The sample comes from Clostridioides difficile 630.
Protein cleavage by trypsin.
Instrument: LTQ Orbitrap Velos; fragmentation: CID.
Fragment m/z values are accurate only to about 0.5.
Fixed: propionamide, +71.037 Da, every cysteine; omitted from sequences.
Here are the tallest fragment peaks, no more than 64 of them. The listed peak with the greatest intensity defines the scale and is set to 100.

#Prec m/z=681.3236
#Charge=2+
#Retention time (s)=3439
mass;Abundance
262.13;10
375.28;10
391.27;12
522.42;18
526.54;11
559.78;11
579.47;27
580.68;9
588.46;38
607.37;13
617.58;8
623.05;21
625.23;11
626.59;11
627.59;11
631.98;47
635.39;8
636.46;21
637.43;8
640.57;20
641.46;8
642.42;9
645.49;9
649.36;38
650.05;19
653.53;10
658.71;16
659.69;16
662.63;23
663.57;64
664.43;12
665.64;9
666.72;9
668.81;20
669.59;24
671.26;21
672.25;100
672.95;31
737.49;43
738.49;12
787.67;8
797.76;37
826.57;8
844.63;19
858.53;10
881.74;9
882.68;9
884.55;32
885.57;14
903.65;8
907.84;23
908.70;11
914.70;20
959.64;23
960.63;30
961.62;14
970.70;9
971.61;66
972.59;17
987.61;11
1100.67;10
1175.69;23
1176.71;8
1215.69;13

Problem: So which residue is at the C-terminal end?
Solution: Lysine (K)

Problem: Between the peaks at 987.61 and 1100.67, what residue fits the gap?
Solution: The separation is 113.06, consistent with leucine or isoleucine (L/I) at residue mass 113.08.

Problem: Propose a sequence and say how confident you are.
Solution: VSGM[+15.9949]SFTNFLDK
How sure: confident, 99%
Alternative assignments: none

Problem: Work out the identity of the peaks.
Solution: 262.13 [y2]; 375.28 [y3]; 391.27 [b4]; 522.42 [y4]; 588.46 [y10++]; 607.37 [b6-H2O]; 625.23 [b6]; 631.98 [y11++]; 636.46 [y5]; 637.43 [y5 13C]; 672.25 [precursor-H2O++]; 737.49 [y6]; 738.49 [y6 13C]; 884.55 [y7]; 885.57 [y7 13C]; 971.61 [y8]; 972.59 [y8 13C]; 987.61 [b9]; 1100.67 [b10]; 1175.69 [y10]; 1176.71 [y10 13C]; 1215.69 [b11]

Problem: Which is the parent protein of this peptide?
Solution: Cell surface protein putative penicillin-binding protein cwp20 (cwp20, Q18BY9), residues 226 to 237.

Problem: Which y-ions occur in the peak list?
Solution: y2, y3, y4, y5, y6, y7, y8, y10 and y11.

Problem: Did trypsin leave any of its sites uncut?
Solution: None were missed.

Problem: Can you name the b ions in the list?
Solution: b4, b6, b9, b10 and b11.